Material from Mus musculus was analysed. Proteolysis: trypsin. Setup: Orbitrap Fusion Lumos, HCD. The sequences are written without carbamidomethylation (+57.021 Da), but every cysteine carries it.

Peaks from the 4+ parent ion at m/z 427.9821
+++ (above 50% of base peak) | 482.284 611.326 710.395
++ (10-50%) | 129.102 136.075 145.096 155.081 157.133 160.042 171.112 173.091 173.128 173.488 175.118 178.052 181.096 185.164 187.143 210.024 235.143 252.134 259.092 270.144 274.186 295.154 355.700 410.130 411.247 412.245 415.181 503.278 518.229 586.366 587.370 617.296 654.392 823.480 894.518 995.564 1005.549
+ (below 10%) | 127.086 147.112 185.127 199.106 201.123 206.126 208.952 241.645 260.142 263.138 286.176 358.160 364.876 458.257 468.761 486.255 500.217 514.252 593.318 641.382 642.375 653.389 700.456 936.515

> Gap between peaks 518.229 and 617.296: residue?
The two peaks differ by 99.067; this matches valine (V), residue mass 99.068.

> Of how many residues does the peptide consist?
It has 15 residues.

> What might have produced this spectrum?
MKEEVPTALVEAHVR 99%

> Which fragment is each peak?
* 145.096 = TA-CO internal
* 155.081 = TA-H2O internal
* 157.133 = AL-CO internal
* 171.112 = PT-CO internal
* 173.091 = TA internal
* 175.118 = y(1)
* 181.096 = PT-H2O internal
* 185.127 = AL internal
* 199.106 = PT internal
* 206.126 = y(3)++
* 241.645 = y(4)++
* 252.134 = PTA-H2O internal
* 259.092 = EE internal
* 260.142 = b(2)
* 270.144 = PTA internal
* 274.186 = y(2)
* 286.176 = TAL internal
* 355.700 = y(6)++
* 358.160 = EEV internal
* 364.876 = y(10)+++
* 411.247 = y(3)
* 412.245 = y(7)++
* 482.284 = y(4)
* 486.255 = KEEV internal
* 500.217 = b(4)-H2O
* 518.229 = b(4)
* 593.318 = y(5)-H2O
* 611.326 = y(5)
* 617.296 = b(5)
* 710.395 = y(6)
* 823.480 = y(7)
* 894.518 = y(8)
* 995.564 = y(9)